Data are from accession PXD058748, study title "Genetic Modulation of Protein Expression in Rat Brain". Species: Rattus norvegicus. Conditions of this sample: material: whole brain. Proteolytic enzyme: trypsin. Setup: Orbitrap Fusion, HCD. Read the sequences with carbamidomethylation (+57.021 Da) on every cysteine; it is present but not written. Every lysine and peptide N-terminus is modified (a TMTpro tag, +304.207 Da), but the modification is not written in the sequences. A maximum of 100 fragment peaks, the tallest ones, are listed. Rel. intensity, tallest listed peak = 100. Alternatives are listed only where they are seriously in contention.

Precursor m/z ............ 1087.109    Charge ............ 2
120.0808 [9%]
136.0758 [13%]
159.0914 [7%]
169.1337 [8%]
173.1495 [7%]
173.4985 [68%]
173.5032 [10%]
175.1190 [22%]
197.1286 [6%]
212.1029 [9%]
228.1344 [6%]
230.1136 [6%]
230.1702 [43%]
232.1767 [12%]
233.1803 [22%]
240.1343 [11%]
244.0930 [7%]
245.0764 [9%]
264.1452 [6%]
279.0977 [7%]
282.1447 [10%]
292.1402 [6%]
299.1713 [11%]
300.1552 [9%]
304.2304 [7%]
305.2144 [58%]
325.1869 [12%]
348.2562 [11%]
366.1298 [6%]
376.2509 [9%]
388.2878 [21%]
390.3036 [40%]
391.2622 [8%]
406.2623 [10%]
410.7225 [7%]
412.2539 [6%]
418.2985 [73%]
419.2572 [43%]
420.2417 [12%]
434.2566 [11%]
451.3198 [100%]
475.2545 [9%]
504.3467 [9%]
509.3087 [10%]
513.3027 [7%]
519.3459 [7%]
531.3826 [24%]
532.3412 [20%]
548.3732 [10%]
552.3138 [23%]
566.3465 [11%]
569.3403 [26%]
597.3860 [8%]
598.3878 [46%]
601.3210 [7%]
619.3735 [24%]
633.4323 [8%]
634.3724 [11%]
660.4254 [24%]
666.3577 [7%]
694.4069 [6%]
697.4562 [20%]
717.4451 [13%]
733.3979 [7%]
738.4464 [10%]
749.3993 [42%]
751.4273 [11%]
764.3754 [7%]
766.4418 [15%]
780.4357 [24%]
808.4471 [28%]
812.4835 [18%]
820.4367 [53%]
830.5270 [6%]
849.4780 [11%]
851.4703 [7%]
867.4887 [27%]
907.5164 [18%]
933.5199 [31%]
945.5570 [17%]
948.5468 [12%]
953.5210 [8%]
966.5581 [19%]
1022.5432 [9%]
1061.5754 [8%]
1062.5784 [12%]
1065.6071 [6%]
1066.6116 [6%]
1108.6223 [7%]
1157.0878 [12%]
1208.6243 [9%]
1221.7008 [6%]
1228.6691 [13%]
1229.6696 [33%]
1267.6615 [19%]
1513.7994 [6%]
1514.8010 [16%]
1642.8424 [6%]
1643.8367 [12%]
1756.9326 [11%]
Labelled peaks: y1 (175.1190), y5 (569.3403), y7 (780.4357), y8 (851.4703), y10 (1065.6071), y11 (1228.6691), y14 (1513.7994), y15 (1642.8424), b1 (418.2985), b2 (531.3826), b3 (660.4254), b4 (717.4451), b5 (830.5270), b6 (945.5570), b7 (1108.6223), b8 (1221.7008), y5-NH3 (552.3138), y6-NH3 (666.3577), a1 (390.3036), internal-PPS (282.1447), internal-LEG (300.1552), Y immonium (136.0758), tag ion (305.2144), y10 isotope (1066.6116)
Best match: LLEGLDYLTAPNPPSIR
Assignment confidence: near certain
PTMs: only the fixed ones; Chemical formula: C93[13C]7H162N22[15N]2O29; Matched intensity: 27%; Bonds covered: 12 of 16; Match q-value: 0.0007; Species: Rattus norvegicus; Order taken from the database: P11-N12, P13-I16